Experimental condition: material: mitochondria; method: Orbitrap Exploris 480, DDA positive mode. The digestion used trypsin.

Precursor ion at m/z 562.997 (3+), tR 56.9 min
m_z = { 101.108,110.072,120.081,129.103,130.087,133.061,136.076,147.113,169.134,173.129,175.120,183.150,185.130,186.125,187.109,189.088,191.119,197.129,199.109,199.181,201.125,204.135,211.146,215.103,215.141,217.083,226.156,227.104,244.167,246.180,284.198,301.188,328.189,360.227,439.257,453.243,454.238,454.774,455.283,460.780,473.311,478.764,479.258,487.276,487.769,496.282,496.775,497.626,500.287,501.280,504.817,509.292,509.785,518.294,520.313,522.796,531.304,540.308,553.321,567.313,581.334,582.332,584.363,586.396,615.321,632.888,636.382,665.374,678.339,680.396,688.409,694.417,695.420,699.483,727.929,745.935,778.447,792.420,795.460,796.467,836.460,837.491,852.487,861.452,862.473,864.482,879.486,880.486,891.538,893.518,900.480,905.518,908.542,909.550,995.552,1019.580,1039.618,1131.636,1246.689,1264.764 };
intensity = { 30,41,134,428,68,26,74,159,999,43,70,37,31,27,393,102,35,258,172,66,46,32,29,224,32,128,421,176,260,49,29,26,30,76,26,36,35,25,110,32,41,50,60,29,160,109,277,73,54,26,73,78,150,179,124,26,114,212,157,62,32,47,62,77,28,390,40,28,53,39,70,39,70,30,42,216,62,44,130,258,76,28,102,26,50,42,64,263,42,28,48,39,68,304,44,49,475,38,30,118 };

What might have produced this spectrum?
#1 PVPEPKPNEILINVK (very strong, 99%)

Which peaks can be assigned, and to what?
* 101.108 = imm. K
* 129.103 = y1-H2O
* 130.087 = y1-NH3
* 147.113 = y1
* 169.134 = a2
* 197.129 = b2
* 246.180 = y2
* 360.227 = y3
* 473.311 = y4
* 497.626 = y13+++
* 520.313 = y9++
* 567.313 = internal-PNEIL
* 584.363 = y10++
* 586.396 = y5
* 632.888 = y11++
* 680.396 = internal-PNEILI
* 688.409 = y12-H2O++
* 699.483 = y6
* 745.935 = y13++
* 1039.618 = y9
* 1264.764 = y11